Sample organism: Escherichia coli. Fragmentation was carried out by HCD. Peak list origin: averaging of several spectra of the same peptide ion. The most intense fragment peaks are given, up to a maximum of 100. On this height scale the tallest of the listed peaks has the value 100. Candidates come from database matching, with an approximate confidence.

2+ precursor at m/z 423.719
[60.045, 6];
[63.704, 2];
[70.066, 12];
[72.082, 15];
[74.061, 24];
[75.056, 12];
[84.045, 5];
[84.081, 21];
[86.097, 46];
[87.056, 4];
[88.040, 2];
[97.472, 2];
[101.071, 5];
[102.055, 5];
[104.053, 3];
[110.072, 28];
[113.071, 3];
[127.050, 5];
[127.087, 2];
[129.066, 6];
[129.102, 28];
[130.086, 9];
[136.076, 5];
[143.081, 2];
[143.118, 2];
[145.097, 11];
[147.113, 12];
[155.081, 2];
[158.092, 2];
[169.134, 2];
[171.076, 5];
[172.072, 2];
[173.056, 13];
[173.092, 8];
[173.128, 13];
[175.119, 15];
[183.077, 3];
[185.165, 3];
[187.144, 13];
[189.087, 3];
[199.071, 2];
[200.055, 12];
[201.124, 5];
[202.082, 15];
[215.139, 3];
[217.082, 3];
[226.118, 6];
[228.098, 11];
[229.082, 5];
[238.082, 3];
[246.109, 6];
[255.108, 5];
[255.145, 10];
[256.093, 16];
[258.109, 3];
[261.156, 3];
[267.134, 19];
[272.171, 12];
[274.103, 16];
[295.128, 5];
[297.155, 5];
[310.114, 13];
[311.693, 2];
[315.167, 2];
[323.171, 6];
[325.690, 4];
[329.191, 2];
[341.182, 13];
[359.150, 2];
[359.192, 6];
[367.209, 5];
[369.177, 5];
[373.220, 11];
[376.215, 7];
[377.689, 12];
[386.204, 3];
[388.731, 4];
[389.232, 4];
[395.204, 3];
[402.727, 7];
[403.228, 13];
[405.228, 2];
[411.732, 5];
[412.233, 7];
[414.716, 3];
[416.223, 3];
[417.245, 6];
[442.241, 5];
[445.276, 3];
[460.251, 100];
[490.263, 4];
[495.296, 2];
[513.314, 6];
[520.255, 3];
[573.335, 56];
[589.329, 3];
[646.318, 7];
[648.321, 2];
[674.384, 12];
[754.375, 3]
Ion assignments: 175.119 = y1 +R, 272.171 = y2 +P, 373.220 = y3 +T, 460.251 = y4 +S, 573.335 = y5 +I, 674.384 = y6 +T, 395.204 = y7 2+ +N(deam), 173.056 = b2 +GN(deam), 274.103 = b3 +T, 158.092 = y1-NH3, 255.145 = y2-NH3, 442.241 = y4-H2O, 386.204 = y7-H2O 2+, 256.093 = b3-H2O, 369.177 = b4-H2O, 246.109 = a3, 414.716 = precursor-H2O 2+, 60.045 = immonium S, 70.066 = immonium P, 74.061 = immonium T, 86.097 = immonium L/I
Leading candidate: GN(deam)TISTPR
Confidence in the match: 0.99
Formula: C34H59N11O14 | Matched intensity: 43% | Backbone bonds with an ion: 7 of 7 | Protein: Fumarate reductase flavoprotein subunit (frdA, P00363) | Protein's organism: Escherichia coli | Order taken from the database: none